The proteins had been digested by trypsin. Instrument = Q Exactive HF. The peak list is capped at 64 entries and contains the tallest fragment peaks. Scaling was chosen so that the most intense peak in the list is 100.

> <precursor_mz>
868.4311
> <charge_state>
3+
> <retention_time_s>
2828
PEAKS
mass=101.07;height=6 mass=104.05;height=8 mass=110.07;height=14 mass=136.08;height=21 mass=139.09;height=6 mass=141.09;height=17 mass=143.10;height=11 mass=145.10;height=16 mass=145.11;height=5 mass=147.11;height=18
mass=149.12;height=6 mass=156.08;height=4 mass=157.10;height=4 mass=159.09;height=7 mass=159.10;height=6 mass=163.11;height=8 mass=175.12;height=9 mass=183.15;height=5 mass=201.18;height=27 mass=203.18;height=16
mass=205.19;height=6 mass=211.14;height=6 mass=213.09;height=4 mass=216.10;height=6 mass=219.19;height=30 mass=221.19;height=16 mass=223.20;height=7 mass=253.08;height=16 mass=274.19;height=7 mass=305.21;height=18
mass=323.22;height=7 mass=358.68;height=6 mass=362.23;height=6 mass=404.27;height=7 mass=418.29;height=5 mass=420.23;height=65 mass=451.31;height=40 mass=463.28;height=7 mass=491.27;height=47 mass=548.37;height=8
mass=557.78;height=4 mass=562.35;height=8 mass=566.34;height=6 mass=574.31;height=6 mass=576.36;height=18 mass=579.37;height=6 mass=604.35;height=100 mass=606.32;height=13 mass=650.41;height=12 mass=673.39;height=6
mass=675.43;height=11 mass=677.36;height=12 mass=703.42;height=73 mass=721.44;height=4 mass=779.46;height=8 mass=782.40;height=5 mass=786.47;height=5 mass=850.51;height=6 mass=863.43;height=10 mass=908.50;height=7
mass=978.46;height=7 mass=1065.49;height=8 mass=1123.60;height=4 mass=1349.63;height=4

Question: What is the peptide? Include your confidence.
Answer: (itraq8)-WDAWN(deam)SLGNMSQEEAQK(itraq8)
Assignment confidence: probable

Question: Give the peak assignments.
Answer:
- y1 +K(itraq8), 451.31
- y2 +Q, 579.37
- y3 +A, 650.41
- y4 +E, 779.46
- y5 +E, 908.50
- y7 +SQ, 1123.60
- b2 +(itraq8)-WD, 606.32
- b3 +A, 677.36
- b4 +W, 863.43
- b5 +N(deam), 978.46
- b6 +S, 1065.49
- b9 +LGN, 1349.63
- y2-NH3, 562.35
- immonium Q, 101.07
- immonium M, 104.05
- immonium W, 159.09

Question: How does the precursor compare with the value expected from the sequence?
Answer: Calculation gives m/z 868.4267, hence an error of +5.0 ppm.

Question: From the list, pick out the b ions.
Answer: b2, b3, b4, b5, b6 and b9.

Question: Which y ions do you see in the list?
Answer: y1, y2, y3, y4, y5 and y7.